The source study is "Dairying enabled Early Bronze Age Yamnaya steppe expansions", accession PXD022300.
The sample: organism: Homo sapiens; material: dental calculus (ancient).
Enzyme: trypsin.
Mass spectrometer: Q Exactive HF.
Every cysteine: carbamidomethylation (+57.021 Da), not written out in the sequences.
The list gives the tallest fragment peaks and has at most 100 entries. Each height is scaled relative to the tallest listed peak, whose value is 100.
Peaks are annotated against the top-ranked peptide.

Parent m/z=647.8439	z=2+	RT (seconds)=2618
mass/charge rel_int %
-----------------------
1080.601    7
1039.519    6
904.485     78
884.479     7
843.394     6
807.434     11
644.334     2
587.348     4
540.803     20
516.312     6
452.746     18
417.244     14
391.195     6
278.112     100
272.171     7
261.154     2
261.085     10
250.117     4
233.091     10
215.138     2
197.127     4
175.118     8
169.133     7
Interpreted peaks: 261.154 y3 +GGK; 417.244 y5 +GV; 516.312 y6 +V; 587.348 y7 +A; 807.434 y9 +GY; 904.485 y10 +P; 452.746 y10^2+; 278.112 b2 +YN; 391.195 b3 +L; 261.085 b2-NH3; 250.117 a2
Top hit: YNLPGYAVGVGGK - very high
Modifications: none
Molecular formula: C60H91N15O17
Theoretical neutral mass: 1293.6717 Da
Mass error: +1.2 ppm
Matched intensity: 75%
Bonds covered: 7 of 12
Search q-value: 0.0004
Measured neutral mass: 1293.673 Da